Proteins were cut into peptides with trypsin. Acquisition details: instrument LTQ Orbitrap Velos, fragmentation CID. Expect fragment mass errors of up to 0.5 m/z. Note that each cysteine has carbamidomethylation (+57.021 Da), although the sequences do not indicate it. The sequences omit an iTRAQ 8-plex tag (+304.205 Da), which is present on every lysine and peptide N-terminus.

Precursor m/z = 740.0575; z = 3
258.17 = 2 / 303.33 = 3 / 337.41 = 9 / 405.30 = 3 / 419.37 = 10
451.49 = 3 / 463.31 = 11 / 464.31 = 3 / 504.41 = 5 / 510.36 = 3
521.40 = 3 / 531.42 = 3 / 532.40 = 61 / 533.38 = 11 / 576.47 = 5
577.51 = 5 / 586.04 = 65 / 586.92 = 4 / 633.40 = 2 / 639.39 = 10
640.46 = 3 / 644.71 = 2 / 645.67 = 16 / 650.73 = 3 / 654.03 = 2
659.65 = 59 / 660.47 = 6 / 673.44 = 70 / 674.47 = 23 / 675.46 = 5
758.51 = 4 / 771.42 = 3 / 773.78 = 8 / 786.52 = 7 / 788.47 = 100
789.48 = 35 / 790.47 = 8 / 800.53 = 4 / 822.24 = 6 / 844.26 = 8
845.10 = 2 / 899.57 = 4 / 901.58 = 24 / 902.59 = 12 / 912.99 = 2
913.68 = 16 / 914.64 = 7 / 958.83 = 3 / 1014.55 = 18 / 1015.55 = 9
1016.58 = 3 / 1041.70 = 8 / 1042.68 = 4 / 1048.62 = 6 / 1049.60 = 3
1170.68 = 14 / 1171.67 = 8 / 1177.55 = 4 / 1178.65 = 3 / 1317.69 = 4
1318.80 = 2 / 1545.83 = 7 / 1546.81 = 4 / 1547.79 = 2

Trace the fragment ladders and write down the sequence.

Precursor at m/z 740.0575 and 3+, hence neutral mass 2217.151 Da.

y ladder as read from the C-terminus, with water plus a proton (19.018) as the base:
y2 303.33: +284.31 = possibly F + H, or H + M(+15.99), or Q + R (order not shown)
y3 463.31: +159.98 = C(+57.02)
y4 576.47: +113.16 = L/I
y5 673.44: +96.97 = P
y6 788.47: +115.03 = D
y7 901.58: +113.11 = L/I
y8 1048.62: +147.04 = F
y9 1177.55: +128.93 = E
Last y ion to MH+: 1040.61 = an unread stretch

b ladder, starting at 1.007 for a proton, read from the N-terminus:
b1 419.37: +418.36 = N with the terminal +304.21
b2 532.40: +113.03 = L/I
b? 800.53: +268.13 = possibly H + M (order not shown)
b? 913.68: +113.15 = L/I
b? 1041.70: +128.02 = Q
b? 1170.68: +128.98 = E
b? 1317.69: +147.01 = F
b? 1545.83: +228.14 = possibly D + L/I, or E + V, or M + P, or N + N (order not shown)

So far the sequence reads NL[268.13 Da]LQEFLDPLC[284.31 Da], with masses in place of the unread parts. Read L as L or I.

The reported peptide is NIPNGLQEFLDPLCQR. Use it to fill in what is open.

268.13 = PNG (calculated 268.117)
284.31 = QR (calculated 284.160)
Calculated mass 2217.152 Da; observed 2217.151 Da.

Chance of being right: 99%
Fragment annotation:
* 303.33 = y2
* 463.31 = y3
* 576.47 = y4
* 673.44 = y5
* 337.41 = y5++
* 788.47 = y6
* 901.58 = y7
* 451.49 = y7++
* 1048.62 = y8
* 1177.55 = y9
* 419.37 = b1
* 532.40 = b2
* 800.53 = b5
* 913.68 = b6
* 1041.70 = b7
* 1170.68 = b8
* 586.04 = b8++
* 1317.69 = b9
* 659.65 = b9++
* 1545.83 = b11
* 822.24 = b12++
* 958.83 = b14++
* 771.42 = y6-NH3
* 786.52 = y13-H2O++
* 504.41 = a2
* 464.31 = y3 isotope
* 533.38 = b2 isotope
* 674.47 = y5 isotope
* 789.48 = y6 isotope
* 902.59 = y7 isotope
* 914.64 = b6 isotope
* 1042.68 = b7 isotope
* 1049.60 = y8 isotope
* 1171.67 = b8 isotope
* 1178.65 = y9 isotope
* 1318.80 = b9 isotope
* 1546.81 = b11 isotope